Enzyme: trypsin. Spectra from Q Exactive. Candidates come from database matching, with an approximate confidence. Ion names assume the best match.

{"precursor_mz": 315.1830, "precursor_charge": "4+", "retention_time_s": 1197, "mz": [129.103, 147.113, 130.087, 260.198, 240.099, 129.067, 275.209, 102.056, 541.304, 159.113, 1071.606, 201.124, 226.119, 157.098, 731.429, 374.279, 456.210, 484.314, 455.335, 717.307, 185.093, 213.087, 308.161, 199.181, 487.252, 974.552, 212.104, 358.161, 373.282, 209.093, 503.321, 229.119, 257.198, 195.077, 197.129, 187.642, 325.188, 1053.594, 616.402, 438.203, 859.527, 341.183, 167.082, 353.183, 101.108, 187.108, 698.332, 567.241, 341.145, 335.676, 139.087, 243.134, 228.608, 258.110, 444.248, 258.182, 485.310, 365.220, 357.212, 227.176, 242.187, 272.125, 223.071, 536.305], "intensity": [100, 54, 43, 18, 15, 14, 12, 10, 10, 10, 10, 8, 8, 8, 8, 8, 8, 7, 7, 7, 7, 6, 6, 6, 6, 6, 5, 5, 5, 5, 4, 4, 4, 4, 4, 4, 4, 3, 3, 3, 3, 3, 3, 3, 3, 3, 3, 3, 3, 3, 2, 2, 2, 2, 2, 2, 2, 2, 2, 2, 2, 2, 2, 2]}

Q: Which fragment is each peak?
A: 129.103: y1-H2O | 147.113: y1 | 130.087: y1-NH3 | 275.209: y2 | 102.056: E immonium | 159.113: a2 | 1071.606: y9 | 731.429: y6 | 374.279: y3 | 456.210: int(PDKD) | 974.552: y8 | 358.161: int(DLE) | 503.321: y4 | 257.198: y2-H2O | 187.642: y3++ | 1053.594: y9-H2O | 616.402: y5 | 859.527: y7 | 341.183: int(PDK) | 101.108: K immonium | 187.108: b2 | 698.332: int(PDKDLE) | 258.182: y2-NH3 | 485.310: y4-H2O | 357.212: y6-H2O++ | 536.305: y9++

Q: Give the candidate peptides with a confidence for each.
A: VSPDKDLEVKK (secure)

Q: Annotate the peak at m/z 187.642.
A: Peak m/z 187.642 -> y3++: the last 3 residues (VKK), charge 2+.

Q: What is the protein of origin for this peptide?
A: Major surface protein (FUT82_13720, A0AAE6IVI7, Treponema phagedenis), residues 301 to 311.